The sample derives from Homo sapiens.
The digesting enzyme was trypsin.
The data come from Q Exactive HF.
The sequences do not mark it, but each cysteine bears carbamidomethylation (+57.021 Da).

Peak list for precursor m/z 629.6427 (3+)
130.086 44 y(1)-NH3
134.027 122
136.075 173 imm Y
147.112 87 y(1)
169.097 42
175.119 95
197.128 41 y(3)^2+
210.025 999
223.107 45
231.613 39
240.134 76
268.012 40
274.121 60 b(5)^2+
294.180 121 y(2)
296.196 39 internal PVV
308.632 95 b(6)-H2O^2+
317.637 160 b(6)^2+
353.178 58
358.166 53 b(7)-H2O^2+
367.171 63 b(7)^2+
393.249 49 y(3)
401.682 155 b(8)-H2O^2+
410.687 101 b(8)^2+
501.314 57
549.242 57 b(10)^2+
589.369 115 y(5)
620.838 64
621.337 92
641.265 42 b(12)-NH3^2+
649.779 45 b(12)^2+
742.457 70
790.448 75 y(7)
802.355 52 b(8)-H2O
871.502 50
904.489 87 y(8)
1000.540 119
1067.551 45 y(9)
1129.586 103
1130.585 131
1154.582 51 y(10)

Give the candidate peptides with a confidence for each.
* HSQHGSVSYNSNPVVFK, 0.99
Probable second peptide in the scan: KEEELQAALAR, charge 2, m/z 629.34; its peaks: y(1) 175.119, y(5) 501.314, y(7) 742.457, y(8) 871.502, y(9) 1000.540, y(10) 1129.586